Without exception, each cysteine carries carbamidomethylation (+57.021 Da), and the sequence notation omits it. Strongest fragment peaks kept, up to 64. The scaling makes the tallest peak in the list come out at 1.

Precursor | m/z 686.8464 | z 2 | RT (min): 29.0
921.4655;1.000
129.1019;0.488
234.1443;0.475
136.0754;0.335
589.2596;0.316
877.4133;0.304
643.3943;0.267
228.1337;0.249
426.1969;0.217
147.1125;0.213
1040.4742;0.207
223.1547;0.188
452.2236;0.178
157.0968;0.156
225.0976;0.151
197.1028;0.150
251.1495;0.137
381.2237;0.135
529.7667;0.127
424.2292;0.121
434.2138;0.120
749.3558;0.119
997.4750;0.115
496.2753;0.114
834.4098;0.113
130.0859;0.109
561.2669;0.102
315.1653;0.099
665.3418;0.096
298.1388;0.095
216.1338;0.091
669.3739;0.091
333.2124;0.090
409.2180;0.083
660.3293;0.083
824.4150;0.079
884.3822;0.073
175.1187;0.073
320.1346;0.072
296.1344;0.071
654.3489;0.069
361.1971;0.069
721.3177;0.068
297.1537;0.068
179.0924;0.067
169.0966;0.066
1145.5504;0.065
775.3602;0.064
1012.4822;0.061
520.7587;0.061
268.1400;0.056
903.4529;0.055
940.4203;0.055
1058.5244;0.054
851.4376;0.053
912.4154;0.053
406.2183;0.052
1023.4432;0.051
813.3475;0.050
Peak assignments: 921.4655 y8, 129.1019 a1, 234.1443 y2, 136.0754 immonium Y, 589.2596 PAEQY internal, 877.4133 b8, 228.1337 b2, 426.1969 PAEQ internal, 147.1125 y1, 1040.4742 b9, 452.2236 b4, 157.0968 b1, 225.0976 SH internal, 197.1028 SH-CO internal, 529.7667 y9++, 424.2292 a4, 434.2138 b4-H2O, 749.3558 b7, 496.2753 y4, 130.0859 y1-NH3, 561.2669 b10-H2O++, 315.1653 b3, 298.1388 PAE internal, 216.1338 y2-H2O, 333.2124 y3, 824.4150 y7, 296.1344 ASH internal, 297.1537 b3-H2O, 169.0966 PA internal, 1145.5504 y10, 1012.4822 a9, 520.7587 y9-H2O++, 903.4529 y8-H2O, 1058.5244 y9, 1023.4432 b9-NH3
Interpretation: [+43.0058]-IASHPAEQYVSK (99%)
Modified residues: carbamylation on the N-terminus
Theoretical neutral mass: 1371.6783 Da
Mass error: -0.0 ppm
Intensity explained: 74%
Precursor neutral mass: 1371.678 Da

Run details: In terms of species, the sample is from Homo sapiens. Conditions of this sample: clinical group: histologically normal; time: fetal; material: testis; extract: basic reversed-phase peptide fractionation; method: basic reversed-phase fractionation, LTQ Orbitrap Elite; fraction: 25. Peptides were produced with trypsin as the protease. The fragments were produced by HCD.